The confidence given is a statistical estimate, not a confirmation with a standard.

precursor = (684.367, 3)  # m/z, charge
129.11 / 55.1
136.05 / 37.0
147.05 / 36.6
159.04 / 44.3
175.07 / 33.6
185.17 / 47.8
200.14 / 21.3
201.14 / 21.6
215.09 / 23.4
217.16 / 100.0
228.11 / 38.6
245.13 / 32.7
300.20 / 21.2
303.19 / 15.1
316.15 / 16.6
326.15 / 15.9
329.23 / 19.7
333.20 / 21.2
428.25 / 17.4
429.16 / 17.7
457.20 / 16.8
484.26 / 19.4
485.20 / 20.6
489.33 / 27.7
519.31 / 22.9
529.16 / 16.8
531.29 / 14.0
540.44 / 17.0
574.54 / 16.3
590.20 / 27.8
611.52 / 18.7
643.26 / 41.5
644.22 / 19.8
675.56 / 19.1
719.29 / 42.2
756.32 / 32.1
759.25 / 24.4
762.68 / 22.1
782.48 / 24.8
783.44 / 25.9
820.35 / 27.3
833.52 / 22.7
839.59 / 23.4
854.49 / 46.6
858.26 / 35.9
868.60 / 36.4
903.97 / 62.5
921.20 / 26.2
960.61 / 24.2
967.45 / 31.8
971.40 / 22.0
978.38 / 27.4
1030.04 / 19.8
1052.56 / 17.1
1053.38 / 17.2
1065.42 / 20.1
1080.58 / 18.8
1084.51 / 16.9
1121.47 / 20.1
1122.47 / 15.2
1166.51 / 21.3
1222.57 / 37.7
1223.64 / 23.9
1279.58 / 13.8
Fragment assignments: 175.07 y1, 303.19 y2, 489.33 y4, 1121.47 y10, 1222.57 y11, 719.29 y13^2, 783.44 y14^2, 868.60 y16^2, 903.97 y17^2, 960.61 y18^2, 245.13 b2, 316.15 b3, 217.16 a2, 1122.47 y10 13C, 1223.64 y11 13C
Assignment: MIAGLETITSGDLFIGEKR (99%)
Molecular formula: C90H151N23O29S
Matched intensity: 30%
Bond coverage: 10 of 18
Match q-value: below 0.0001
Stretches of unproven order: G4-L5, T7-I8, S10-I15, G16-E17

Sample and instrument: The digest was prepared with trypsin. Setup: Orbitrap Fusion, HCD. MS2 resolution: low (0.5 m/z tolerance).